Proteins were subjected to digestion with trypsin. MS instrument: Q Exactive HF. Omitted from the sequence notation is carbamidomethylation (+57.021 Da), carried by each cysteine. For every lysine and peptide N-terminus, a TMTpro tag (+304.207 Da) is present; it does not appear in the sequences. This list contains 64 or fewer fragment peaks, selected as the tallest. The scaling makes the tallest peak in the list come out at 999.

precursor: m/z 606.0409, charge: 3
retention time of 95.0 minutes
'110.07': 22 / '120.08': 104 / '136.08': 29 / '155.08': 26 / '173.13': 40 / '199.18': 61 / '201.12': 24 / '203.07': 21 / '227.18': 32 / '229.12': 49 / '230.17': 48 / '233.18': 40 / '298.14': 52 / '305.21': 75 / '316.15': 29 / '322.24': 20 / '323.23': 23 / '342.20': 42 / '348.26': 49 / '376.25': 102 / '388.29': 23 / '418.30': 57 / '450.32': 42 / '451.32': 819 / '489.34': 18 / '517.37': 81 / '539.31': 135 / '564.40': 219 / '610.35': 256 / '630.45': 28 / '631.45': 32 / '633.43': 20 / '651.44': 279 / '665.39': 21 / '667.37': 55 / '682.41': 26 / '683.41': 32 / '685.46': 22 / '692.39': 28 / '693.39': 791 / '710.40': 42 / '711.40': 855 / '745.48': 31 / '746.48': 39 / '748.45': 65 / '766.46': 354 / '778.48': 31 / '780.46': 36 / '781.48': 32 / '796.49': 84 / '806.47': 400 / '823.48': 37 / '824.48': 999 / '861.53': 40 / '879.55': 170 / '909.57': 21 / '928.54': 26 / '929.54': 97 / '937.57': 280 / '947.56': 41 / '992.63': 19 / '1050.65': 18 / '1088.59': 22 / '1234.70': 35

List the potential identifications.
AYATLILDSIK (99%)

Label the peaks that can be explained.
imm Y (136.08), int. SI-CO (173.13), int. LI-CO (199.18), int. SI (201.12), int. DS (203.07), int. LI (227.18), int. LD (229.12), int. LDS-H2O (298.14), whole tag (305.21), int. LDS (316.15), int. ILD (342.20), a1 (348.26), b1 (376.25), y1 (451.32), b2 (539.31), y2 (564.40), b3 (610.35), y3-H2O (633.43), y3 (651.44), a4 (683.41), b4-H2O (693.39), b4 (711.40), y4-H2O (748.45), y4 (766.46), a5 (796.49), b5-H2O (806.47), b5 (824.48), y5-H2O (861.53), y5 (879.55), a6 (909.57), b6 (937.57), y6 (992.63), b7 (1050.65), b9-H2O (1234.70)

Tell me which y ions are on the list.
y1, y2, y3, y4, y5 and y6.

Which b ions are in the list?
b1, b2, b3, b4, b5, b6 and b7.